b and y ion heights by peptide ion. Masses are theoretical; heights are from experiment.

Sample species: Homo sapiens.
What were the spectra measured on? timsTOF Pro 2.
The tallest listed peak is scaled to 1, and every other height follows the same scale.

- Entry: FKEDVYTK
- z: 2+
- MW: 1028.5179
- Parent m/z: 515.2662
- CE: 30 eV
mz         Intensity  Ion
248.160    0.49       y2
276.171    0.41       b2
405.213    0.54       b3
411.224    0.66       y3
510.292    0.41       y4
520.240    0.35       b4
619.309    0.33       b5
625.319    0.35       y5
754.362    1.00       y6
782.372    0.31       b6
882.457    0.47       y7
883.420    0.16       b7

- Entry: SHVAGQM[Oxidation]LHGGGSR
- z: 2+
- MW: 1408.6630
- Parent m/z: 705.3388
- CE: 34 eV
mz         Intensity  Ion
225.098    0.57       b2
319.172    0.10       y3
324.167    1.00       b3
395.204    0.33       b4
433.215    0.24       y5
452.225    0.46       b5
570.274    0.86       y6
580.284    0.13       b6
683.358    0.46       y7
727.319    0.60       b7
830.394    0.26       y8
840.403    0.25       b8
958.452    0.43       y9
977.462    0.30       b9
1015.474   0.51       y10
1086.511   0.24       y11
1185.579   0.45       y12

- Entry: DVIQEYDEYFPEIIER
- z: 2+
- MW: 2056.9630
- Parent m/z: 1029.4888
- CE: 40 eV
mz         Intensity  Ion
417.246    1.00       y3
456.245    0.73       b4
530.330    0.28       y4
585.288    0.33       b5
659.372    0.79       y5
756.425    0.82       y6
903.493    0.56       y7
1066.557   0.51       y8
1155.484   0.49       b9
1473.690   0.54       y11
1528.648   0.26       b12
1602.732   0.13       y12

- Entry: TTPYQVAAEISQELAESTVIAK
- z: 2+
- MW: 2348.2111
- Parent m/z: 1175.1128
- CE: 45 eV
mz         Intensity  Ion
463.219    0.11       b4
618.382    0.64       y6
690.346    0.91       b6
747.425    0.33       y7
761.383    1.00       b7
818.462    0.70       y8
832.420    0.14       b8
931.546    0.11       y9
961.463    0.52       b9
1074.547   0.86       b10
1161.579   0.11       b11
1188.647   0.11       y11
1275.679   0.13       y12

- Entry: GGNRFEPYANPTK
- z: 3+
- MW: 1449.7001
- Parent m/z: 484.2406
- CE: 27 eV
mz         Intensity  Ion
229.093    0.27       b3
248.160    0.49       y2
266.635    0.27       b5^2
331.156    0.26       b6^2
345.213    0.51       y3
347.182    0.05       y6^2
385.194    0.27       b4
395.708    0.39       y7^2
459.256    0.70       y4
460.230    0.29       y8^2
461.214    0.20       b8^2
530.293    0.41       y5
532.263    0.26       b5
611.814    0.26       y10^2
661.305    0.82       b6
668.836    0.10       y11^2
693.357    0.30       y6
758.358    0.19       b7
790.409    1.00       y7
919.452    0.19       y8
921.421    0.09       b8
992.458    0.28       b9

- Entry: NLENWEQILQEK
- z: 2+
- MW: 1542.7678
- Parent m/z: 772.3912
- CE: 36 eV
mz         Intensity  Ion
228.134    0.08       b2
276.155    0.33       y2
357.177    0.57       b3
404.214    0.45       y3
471.220    0.16       b4
517.298    0.63       y4
630.382    0.32       y5
657.299    0.71       b5
758.441    0.23       y6
786.342    0.09       b6
887.483    1.00       y7
914.400    0.07       b7
1027.484   0.23       b8
1073.563   0.59       y8
1187.605   0.27       y9
1316.648   0.28       y10
1397.670   0.16       b11

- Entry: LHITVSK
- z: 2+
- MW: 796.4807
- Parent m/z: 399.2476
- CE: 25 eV
mz         Intensity  Ion
234.145    0.19       y2
251.150    0.33       b2
333.213    0.06       y3
364.234    0.34       b3
434.261    0.43       y4
465.282    0.17       b4
547.345    1.00       y5
564.350    0.12       b5
651.382    0.12       b6
684.404    0.34       y6

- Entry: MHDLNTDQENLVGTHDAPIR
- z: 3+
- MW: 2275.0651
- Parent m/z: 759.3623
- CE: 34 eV
mz         Intensity  Ion
269.107    0.65       b2
384.134    0.76       b3
385.256    0.66       y3
456.293    0.89       y4
478.201    0.87       b8^2
483.262    0.64       y9^2
497.218    0.63       b4
539.804    0.88       y10^2
542.722    0.32       b9^2
571.320    0.39       y5
596.825    0.47       y11^2
599.743    0.76       b10^2
611.261    0.54       b5
656.285    0.62       b11^2
661.347    0.70       y12^2
705.820    0.41       b12^2
708.379    0.40       y6
712.308    0.85       b6
725.376    0.80       y13^2
734.330    0.70       b13^2
782.889    0.50       y14^2
809.426    0.60       y7
827.335    0.45       b7
833.413    0.61       y15^2
866.448    1.00       y8
890.435    0.76       y16^2
910.897    0.09       b16^2
946.977    0.49       y17^2
955.394    0.46       b8
965.516    0.75       y9
1004.490   0.93       y18^2
1051.484   0.39       b19^2
1073.020   0.52       y19^2
1078.600   0.30       y10
1084.436   0.13       b9
1192.643   0.53       y11
1198.479   0.33       b10
1311.563   0.43       b11

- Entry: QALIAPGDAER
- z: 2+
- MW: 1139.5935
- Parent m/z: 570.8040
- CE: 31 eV
mz         Intensity  Ion
313.187    0.26       b3
375.199    0.20       y3
426.271    0.14       b4
490.226    0.11       y4
547.247    0.06       y5
644.300    0.62       y6
715.337    1.00       y7
828.421    0.22       y8
941.505    0.12       y9
1012.542   0.19       y10

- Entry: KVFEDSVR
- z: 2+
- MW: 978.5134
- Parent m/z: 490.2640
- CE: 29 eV
mz         Intensity  Ion
274.187    0.08       y2
361.219    0.13       y3
375.239    0.06       b3
476.246    0.07       y4
504.282    0.08       b4
605.289    0.21       y5
619.309    0.03       b5
706.341    0.06       b6
752.357    1.00       y6
805.409    0.07       b7
851.426    0.23       y7

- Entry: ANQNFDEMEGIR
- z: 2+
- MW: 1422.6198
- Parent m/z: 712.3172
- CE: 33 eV
mz         Intensity  Ion
314.146    0.29       b3
345.224    0.94       y3
428.189    0.13       b4
474.267    0.22       y4
575.257    0.33       b5
605.308    0.30       y5
690.284    0.06       b6
734.350    0.39       y6
819.327    0.26       b7
849.377    1.00       y7
996.445    0.31       y8
1110.488   0.32       y9
1238.547   0.06       y10

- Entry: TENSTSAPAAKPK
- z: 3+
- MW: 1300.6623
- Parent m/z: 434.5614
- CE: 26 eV
mz         Intensity  Ion
231.098    0.24       b2
244.166    0.52       y2
306.197    0.73       y6^2
341.716    0.22       y7^2
345.140    0.19       b3
372.261    0.16       y3
432.173    0.31       b4
443.298    0.19       y4
479.272    0.20       y10^2
514.335    0.61       y5
536.293    0.27       y11^2
611.388    1.00       y6
620.252    0.13       b6
682.425    0.58       y7
691.289    0.17       b7
769.457    0.34       y8
870.504    0.27       y9
957.536    0.18       y10

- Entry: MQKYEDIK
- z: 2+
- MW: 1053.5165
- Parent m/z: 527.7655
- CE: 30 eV
mz         Intensity  Ion
260.106    0.28       b2
260.197    0.42       y2
375.224    0.10       y3
388.201    0.22       b3
504.266    0.21       y4
551.265    0.22       b4
667.330    0.68       y5
680.307    0.14       b5
795.334    0.36       b6
795.425    1.00       y6
908.418    0.05       b7
923.483    0.44       y7